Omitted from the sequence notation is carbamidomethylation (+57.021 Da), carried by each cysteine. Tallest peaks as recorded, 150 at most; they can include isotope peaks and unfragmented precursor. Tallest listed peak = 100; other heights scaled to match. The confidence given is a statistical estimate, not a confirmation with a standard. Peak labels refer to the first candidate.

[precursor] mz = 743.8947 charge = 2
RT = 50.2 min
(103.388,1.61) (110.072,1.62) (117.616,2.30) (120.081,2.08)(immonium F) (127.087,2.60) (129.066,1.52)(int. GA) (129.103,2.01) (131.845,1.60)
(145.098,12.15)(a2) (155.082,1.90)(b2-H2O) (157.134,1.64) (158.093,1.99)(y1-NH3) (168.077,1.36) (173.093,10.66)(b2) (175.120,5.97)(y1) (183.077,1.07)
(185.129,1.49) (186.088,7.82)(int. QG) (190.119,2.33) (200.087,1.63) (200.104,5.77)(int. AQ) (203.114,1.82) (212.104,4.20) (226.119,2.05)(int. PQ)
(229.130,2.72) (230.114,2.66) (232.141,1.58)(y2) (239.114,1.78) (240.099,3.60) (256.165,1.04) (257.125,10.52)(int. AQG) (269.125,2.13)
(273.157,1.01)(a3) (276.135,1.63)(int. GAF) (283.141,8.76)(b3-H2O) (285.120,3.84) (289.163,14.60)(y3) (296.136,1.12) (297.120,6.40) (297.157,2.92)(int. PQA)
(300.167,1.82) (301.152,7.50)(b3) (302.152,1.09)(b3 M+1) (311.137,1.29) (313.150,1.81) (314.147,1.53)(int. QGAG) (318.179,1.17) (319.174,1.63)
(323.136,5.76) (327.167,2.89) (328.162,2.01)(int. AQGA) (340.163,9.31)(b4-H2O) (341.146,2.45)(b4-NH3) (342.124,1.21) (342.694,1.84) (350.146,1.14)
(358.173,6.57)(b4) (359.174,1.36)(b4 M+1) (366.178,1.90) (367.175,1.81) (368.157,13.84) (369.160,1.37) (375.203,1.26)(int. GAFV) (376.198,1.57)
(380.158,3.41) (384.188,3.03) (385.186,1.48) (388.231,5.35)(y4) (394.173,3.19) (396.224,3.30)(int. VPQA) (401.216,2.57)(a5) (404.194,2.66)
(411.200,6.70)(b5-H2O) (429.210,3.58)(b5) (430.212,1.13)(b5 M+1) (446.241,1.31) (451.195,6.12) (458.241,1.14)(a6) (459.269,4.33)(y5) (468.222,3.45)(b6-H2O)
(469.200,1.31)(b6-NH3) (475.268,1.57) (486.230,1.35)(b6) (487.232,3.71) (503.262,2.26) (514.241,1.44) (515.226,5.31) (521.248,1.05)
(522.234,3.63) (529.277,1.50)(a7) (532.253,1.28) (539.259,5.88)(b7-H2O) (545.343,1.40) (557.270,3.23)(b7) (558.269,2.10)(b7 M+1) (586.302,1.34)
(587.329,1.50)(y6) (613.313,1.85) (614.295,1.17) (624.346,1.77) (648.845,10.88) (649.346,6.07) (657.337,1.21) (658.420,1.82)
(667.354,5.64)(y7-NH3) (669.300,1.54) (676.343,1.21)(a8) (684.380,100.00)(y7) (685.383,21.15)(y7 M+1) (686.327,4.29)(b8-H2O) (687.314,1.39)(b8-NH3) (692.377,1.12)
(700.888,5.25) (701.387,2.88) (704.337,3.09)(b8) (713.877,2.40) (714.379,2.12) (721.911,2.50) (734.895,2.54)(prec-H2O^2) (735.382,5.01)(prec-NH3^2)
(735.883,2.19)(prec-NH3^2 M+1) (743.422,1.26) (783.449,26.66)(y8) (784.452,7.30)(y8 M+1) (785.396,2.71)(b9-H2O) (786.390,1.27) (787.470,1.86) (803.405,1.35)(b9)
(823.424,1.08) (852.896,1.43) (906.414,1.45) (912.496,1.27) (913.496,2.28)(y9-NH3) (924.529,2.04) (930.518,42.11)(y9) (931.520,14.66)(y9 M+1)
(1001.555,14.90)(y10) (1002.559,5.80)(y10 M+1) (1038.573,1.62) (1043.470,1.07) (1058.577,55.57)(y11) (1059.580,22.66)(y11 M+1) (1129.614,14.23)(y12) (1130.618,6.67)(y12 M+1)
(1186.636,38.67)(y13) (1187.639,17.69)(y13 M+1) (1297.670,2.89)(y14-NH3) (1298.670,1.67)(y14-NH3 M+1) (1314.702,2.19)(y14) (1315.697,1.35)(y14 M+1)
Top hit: TAQGAGAFVPQAVGGR
Match confidence: 0.99
Other candidates: none in contention
Formula: C64H103N21O20
Monoisotopic mass: 1485.7688 Da
Cleavages seen: 14 of 15
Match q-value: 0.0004
Protein: Large ribosomal subunit protein uL4 (rpl4, P60846)
Position in protein: 73-88
Precursor neutral mass: 1485.775 Da
Residues whose order the peaks leave open: T1-A2

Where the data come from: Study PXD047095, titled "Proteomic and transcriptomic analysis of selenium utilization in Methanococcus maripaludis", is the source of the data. The sample was sourced from Methanococcus maripaludis. Cell pellets lysed in urea/thiourea, reduced with DTT, alkylated with iodoacetamide, trypsin digested, ZipTip C18 desalted; nanoLC on Acclaim PepMap C18 with label-free DDA on a Q Exactive HF via NanoMate. Digestion of the proteins employed trypsin. Fragmentation = HCD.